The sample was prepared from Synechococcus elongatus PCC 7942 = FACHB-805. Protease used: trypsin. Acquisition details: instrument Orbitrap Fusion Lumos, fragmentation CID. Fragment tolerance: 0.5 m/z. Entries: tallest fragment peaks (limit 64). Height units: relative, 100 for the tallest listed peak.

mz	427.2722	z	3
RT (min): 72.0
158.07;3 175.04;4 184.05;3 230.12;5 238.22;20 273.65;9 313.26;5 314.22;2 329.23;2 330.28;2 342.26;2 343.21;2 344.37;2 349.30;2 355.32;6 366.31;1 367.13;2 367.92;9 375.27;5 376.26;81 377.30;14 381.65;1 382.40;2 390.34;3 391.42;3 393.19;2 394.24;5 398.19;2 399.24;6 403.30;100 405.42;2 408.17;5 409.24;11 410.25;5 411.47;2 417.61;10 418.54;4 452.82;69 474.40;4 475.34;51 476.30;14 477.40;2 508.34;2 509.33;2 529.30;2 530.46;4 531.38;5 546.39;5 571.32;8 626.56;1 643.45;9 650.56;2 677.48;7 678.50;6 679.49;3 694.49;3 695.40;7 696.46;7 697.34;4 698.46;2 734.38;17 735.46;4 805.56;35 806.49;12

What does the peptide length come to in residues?
Peptide length = 7 residues.

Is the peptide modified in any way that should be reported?
Yes, this peptide has a TMT 6/10/11-plex tag on the N-terminus and a TMT 6/10/11-plex tag on K7.

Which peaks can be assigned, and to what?
238.22 -> y2(2+); 273.65 -> y3(2+); 355.32 -> y4(2+); 367.92 -> b4(2+); 376.26 -> y1; 377.30 -> y1 iso1; 403.30 -> b5(2+); 452.82 -> b6(2+); 475.34 -> y2; 546.39 -> y3; 571.32 -> b3; 734.38 -> b4; 735.46 -> b4 iso1; 805.56 -> b5; 806.49 -> b5 iso1

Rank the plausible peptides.
[TMT6plex]-VLEYAVK[TMT6plex]
ID confidence: very high

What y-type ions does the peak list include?
y1, y2, y3 and y4.

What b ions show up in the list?
b3, b4, b5 and b6.